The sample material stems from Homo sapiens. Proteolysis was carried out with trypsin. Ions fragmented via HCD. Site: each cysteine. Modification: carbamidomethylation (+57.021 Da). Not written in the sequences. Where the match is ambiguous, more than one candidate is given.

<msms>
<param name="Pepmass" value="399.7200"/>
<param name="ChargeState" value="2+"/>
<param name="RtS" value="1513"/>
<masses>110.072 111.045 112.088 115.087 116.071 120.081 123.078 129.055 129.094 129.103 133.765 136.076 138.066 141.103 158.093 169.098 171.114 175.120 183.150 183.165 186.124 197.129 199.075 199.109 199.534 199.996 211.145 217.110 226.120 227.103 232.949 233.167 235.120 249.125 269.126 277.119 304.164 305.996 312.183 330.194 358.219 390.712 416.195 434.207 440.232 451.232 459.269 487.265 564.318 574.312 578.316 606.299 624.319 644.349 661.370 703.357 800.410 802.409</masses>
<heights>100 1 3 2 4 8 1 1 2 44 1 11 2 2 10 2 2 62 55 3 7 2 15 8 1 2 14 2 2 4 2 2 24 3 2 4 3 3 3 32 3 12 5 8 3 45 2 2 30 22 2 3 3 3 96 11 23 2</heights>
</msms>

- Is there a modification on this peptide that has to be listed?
  Nope.

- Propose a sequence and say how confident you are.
  - HPIFER 0.85
- something else 0.15

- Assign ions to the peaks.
  110.072 H immonium; 112.088 R-17 immonium; 120.081 F immonium; 158.093 y1-17; 175.120 y1; 183.150 PI-28 internal; 211.145 PI internal; 217.110 b2-18; 235.120 b2; 249.125 FE-28 internal; 277.119 FE internal; 304.164 y2; 330.194 b3-18; 390.712 parent-18^2; 434.207 y3-17; 451.232 y3; 564.318 y4; 624.319 b5; 644.349 y5-17; 661.370 y5

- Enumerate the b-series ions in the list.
  b2 and b5.

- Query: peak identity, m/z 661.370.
  The m/z 661.370 peak is y5, meaning the last 5 residues (PIFER), charge 1+.

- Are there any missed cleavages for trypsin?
  None were missed.